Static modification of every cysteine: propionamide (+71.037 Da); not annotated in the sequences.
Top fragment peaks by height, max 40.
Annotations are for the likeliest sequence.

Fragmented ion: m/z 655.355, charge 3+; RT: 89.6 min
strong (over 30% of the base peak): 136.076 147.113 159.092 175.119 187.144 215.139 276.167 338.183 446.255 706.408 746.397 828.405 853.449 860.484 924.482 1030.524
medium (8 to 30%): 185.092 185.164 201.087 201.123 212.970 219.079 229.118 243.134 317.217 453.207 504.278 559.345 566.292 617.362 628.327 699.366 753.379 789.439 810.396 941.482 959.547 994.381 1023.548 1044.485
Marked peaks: 147.113 (y_1+ +K) | 317.217 (y_3+ +GL) | 446.255 (y_4+ +E) | 559.345 (y_5+ +L) | 706.408 (y_6+ +F) | 853.449 (y_7+ +M[+15.9949]) | 924.482 (y_8+ +A) | 1023.548 (y_9+ +V) | 185.092 (b_2+ +SP) | 628.327 (b_7+) | 699.366 (b_8+ +A) | 828.405 (b_9+ +E) | 941.482 (b_10+ +L) | 860.484 (y_8-CH4SO+) | 959.547 (y_9-CH4SO+) | 810.396 (b_9-H2O+)
Peptide call: SPSSVAVAELVAM[+15.9949]FLEGLK
Estimated confidence: secure
Mods: oxidation on M13; Calculated mass: 1963.0336 Da; Matched intensity: 46%; Backbone bonds with an ion: 12 of 18; Measured neutral mass: 1963.043 Da

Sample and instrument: The biological source of the sample is Bos taurus. Conditions of this sample: strain: German Holstein; material: kidney cortex and medulla; medium: total mixed ration, 15% crude protein. Proteolysis was carried out with trypsin. The measurements were made on Q Exactive HF.